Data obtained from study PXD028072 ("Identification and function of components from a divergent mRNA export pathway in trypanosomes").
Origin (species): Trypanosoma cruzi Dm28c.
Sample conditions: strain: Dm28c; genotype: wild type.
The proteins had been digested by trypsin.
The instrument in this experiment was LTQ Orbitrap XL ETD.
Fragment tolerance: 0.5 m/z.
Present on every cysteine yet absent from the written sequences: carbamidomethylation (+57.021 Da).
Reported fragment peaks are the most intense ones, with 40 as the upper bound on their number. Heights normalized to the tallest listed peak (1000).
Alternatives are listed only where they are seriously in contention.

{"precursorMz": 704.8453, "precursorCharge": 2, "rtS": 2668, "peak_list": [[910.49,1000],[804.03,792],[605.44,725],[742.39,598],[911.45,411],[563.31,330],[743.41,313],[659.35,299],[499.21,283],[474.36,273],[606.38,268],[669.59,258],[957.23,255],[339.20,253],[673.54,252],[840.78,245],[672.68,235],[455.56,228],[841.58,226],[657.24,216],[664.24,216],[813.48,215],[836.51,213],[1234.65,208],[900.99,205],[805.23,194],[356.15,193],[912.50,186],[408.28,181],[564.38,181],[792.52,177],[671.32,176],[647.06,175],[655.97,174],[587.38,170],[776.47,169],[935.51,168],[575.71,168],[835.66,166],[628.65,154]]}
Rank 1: (pyro)-QLNCPAHMTVVR (99%)
Molecular formula: C59H97N19O17S2
Calculated monoisotopic mass: 1407.6751 Da
Precursor error: +0.7 ppm
Matched intensity: 44%
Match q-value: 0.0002
Protein: protein-synthesizing GTPase (TCDM_05764, V5DEC0)
Protein positions: 255-266
Protein's organism: Trypanosoma cruzi
Observed mass: 1407.676 Da
Order not fixed by the main ion series: Q1-N3, T9-V11
What each peak is:
  910.49 y8
  605.44 y5
  742.39 y6
  911.45 y8 M+1
  743.41 y6 M+1
  499.21 b4
  474.36 y4
  606.38 y5 M+1
  339.20 b3
  813.48 y7
  1234.65 b11
  587.38 y5-H2O
  935.51 b8